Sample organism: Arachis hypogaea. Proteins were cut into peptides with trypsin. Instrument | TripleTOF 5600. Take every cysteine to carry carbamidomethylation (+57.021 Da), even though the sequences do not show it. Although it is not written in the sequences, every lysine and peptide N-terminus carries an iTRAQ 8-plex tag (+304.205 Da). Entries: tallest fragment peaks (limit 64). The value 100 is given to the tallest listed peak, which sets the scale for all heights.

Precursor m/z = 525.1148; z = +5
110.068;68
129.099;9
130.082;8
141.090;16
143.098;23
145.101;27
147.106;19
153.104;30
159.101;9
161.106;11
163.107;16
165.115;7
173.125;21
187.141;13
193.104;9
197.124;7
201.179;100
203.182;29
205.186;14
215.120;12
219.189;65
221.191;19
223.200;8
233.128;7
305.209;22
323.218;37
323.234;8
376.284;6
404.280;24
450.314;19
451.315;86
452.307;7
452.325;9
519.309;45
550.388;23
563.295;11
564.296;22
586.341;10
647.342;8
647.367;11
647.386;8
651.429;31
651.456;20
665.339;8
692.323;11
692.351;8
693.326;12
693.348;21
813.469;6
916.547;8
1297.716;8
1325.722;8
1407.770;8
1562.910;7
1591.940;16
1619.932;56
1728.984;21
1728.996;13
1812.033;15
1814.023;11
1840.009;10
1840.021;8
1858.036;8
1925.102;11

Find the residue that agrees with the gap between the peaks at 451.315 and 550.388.
The peaks are 99.073 apart, matching valine (V) with residue mass 99.068.

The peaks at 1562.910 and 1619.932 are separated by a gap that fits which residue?
The two peaks differ by 57.022; this matches glycine (G), residue mass 57.021.

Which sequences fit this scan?
VDQLKPGTN[Deamidated]GHTLTVK
Conf.: 85%
Not ruled out: nothing close

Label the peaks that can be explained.
451.32 is y1; 1619.93 is b10; 519.31 is b2; 651.43 is y3; 404.28 is b1; 550.39 is y2; 1591.94 is a10; 647.37 is b3; 586.34 is b11^3; 1840.02 is b12-H2O; 1858.04 is b12; 1562.91 is b9; 376.28 is a1

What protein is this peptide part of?
Single-stranded DNA binding protein Ssb-like OB fold domain-containing protein (Ahy_A03g015201, A0A445DZZ3), residues 19 to 34 (other genes whose proteins hold it: 1).

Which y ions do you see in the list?
y1, y2 and y3.